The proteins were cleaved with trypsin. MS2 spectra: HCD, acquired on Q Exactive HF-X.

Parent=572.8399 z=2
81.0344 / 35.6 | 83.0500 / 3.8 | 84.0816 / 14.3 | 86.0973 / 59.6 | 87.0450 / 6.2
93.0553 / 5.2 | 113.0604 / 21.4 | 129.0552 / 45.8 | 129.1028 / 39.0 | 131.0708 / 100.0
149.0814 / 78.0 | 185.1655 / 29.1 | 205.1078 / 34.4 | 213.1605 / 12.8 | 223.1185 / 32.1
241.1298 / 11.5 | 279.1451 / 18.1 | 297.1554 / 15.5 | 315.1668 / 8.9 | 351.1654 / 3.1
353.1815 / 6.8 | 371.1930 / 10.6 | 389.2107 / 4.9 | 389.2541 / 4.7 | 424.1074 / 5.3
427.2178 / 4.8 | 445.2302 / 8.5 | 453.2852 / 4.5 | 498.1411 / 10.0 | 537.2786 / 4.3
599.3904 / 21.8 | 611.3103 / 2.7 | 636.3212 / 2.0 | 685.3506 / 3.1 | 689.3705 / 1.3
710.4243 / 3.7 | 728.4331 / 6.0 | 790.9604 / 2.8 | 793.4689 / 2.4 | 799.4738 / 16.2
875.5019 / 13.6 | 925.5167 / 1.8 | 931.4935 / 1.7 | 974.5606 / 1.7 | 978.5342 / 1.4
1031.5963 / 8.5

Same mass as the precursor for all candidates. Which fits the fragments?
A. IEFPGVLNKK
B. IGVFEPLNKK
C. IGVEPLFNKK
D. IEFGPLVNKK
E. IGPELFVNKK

Final answer: B, IGVFEPLNKK. The matched b and y ions number 2 for A, 6 for B, 4 for C, 2 for D and 3 for E.

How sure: 99%
Peak identities: {"84.0816": "K-NH3 immonium", "86.0973": "L/I immonium", "129.1028": "y1-H2O", "389.2541": "y3", "599.3904": "y5", "710.4243": "y6-H2O", "728.4331": "y6", "875.5019": "y7", "974.5606": "y8", "1031.5963": "y9"}